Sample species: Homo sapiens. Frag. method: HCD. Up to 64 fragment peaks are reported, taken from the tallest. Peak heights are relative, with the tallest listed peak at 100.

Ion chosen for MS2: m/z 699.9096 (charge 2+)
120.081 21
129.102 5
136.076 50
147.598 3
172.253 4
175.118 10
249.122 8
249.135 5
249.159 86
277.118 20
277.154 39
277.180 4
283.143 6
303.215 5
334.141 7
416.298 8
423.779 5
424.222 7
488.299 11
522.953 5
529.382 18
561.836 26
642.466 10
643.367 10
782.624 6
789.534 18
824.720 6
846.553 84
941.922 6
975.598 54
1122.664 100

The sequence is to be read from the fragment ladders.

The neutral mass calculated from the precursor m/z 699.9096 and charge 2+ is 1397.805 Da.

y-ion series, C-terminus onward, starting at 19.018 (water plus a proton):
y1 175.118: +156.100 = R
y2 303.215: +128.097 = K
y3 416.298: +113.083 = L/I
y4 529.382: +113.084 = L/I
y5 642.466: +113.084 = L/I
y6 789.534: +147.068 = F
y7 846.553: +57.019 = G
y8 975.598: +129.045 = E
y9 1122.664: +147.066 = F
From the last y ion to the intact peptide (MH+): 276.15 = perhaps L/I + Y (order unknown)

b series, read from the N-terminus, starting from a proton (1.007):
b2 277.154: +276.147 = perhaps L/I + Y (order unknown)
b3 424.222: +147.068 = F

Result: [276.147 Da]FEGFLLLKR, incomplete where a mass is shown. Any L could be I.

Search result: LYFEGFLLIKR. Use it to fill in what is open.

LY weighs 276.147, for the gap of 276.147.
Its calculated mass is 1397.807 Da, and the precursor gives 1397.805.

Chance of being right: 99%
Peaks accounted for: 120.081 = imm(F); 136.076 = imm(Y); 175.118 = y1; 249.122 = internal-FE-CO; 249.159 = a2; 277.118 = internal-FE; 277.154 = b2; 303.215 = y2; 334.141 = internal-FEG; 416.298 = y3; 423.779 = y7++; 424.222 = b3; 488.299 = y8++; 529.382 = y4; 561.836 = y9++; 642.466 = y5; 643.367 = y10++; 789.534 = y6; 846.553 = y7; 975.598 = y8; 1122.664 = y9